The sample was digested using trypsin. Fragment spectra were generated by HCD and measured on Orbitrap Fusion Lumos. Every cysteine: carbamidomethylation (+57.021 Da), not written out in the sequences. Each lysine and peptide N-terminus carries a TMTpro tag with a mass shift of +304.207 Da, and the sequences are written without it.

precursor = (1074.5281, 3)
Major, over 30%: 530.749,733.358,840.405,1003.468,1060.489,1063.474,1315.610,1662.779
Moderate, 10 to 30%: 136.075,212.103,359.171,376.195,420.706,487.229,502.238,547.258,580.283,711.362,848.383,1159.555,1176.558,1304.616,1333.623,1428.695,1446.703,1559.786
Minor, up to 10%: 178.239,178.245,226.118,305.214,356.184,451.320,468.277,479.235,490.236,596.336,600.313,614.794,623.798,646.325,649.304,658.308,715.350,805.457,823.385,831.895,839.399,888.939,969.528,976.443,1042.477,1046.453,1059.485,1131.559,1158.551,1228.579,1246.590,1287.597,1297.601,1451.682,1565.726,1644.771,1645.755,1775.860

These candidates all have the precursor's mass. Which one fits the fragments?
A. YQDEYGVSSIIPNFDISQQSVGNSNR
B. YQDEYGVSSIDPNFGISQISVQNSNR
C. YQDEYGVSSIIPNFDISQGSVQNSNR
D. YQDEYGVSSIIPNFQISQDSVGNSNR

The peptide is YQDEYGVSSIIPNFQISQDSVGNSNR (D).

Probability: 99%
Matched peaks: 136.075: Imm-Y, 212.103: internal-PN, 305.214: whole tag, 359.171: y3-NH3, 376.195: y3, 468.277: b1, 487.229: internal-PNFQ, 490.236: y4, 547.258: y5, 596.336: b2, 600.313: internal-PNFQI, 646.325: y6, 711.362: b3, 715.350: y7-H2O, 733.358: y7, 823.385: b4-NH3, 831.895: y15²⁺, 840.405: b4, 848.383: y8, 976.443: y9, 1003.468: b5, 1042.477: b6-H2O, 1046.453: y10-NH3, 1060.489: b6, 1063.474: y10, 1131.559: a7, 1158.551: y11-H2O, 1159.555: b7, 1176.558: y11, 1228.579: b8-H2O, 1246.590: b8, 1287.597: y12-NH3, 1304.616: y12, 1315.610: b9-H2O, 1333.623: b9, 1428.695: b10-H2O, 1446.703: b10, 1451.682: y13, 1559.786: b11, 1565.726: y14, 1644.771: y15-H2O, 1645.755: y15-NH3, 1662.779: y15, 1775.860: y16